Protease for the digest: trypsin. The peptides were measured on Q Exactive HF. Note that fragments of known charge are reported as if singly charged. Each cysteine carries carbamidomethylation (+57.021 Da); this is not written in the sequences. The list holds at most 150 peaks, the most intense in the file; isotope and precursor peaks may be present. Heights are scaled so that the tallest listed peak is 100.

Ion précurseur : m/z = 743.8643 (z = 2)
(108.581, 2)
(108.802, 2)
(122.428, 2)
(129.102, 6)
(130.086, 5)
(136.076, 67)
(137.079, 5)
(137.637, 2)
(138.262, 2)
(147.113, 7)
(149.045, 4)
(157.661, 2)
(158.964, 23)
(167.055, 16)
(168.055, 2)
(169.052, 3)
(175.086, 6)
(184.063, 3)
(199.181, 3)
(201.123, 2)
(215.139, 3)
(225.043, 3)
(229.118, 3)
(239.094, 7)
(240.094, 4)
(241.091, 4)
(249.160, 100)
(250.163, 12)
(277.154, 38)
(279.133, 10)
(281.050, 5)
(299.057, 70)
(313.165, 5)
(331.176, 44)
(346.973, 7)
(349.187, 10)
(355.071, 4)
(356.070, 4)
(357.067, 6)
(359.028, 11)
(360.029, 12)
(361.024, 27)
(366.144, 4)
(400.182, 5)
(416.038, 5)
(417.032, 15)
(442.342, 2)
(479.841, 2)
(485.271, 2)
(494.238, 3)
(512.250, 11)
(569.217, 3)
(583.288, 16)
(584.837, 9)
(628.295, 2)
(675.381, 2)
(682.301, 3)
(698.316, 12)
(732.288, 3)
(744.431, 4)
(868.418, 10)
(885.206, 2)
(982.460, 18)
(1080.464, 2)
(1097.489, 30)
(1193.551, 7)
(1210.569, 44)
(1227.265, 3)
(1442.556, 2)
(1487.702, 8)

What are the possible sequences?
YILDNGLDAYW(ox)K
Match probability: 90%

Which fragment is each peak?
129.10 -> y1-H2O; 130.09 -> y1-NH3; 136.08 -> imm Y; 137.08 -> imm Y iso1; 147.11 -> y1; 201.12 -> internal-LD-CO; 229.12 -> internal-LD; 249.16 -> a2; 250.16 -> a2 iso1; 277.15 -> b2; 331.18 -> y2-H2O; 349.19 -> y2; 366.14 -> internal-YW(ox); 400.18 -> internal-LDNG; 494.24 -> y3-H2O; 512.25 -> y3; 583.29 -> y4; 698.32 -> y5; 868.42 -> y7; 982.46 -> y8; 1080.46 -> y9-NH3; 1097.49 -> y9; 1193.55 -> y10-NH3; 1210.57 -> y10

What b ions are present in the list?
b2.

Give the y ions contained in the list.
y1, y2, y3, y4, y5, y7, y8, y9 and y10.

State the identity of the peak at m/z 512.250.
For m/z 512.250, the assignment is y3: the last 3 residues (YWK), charge 1+.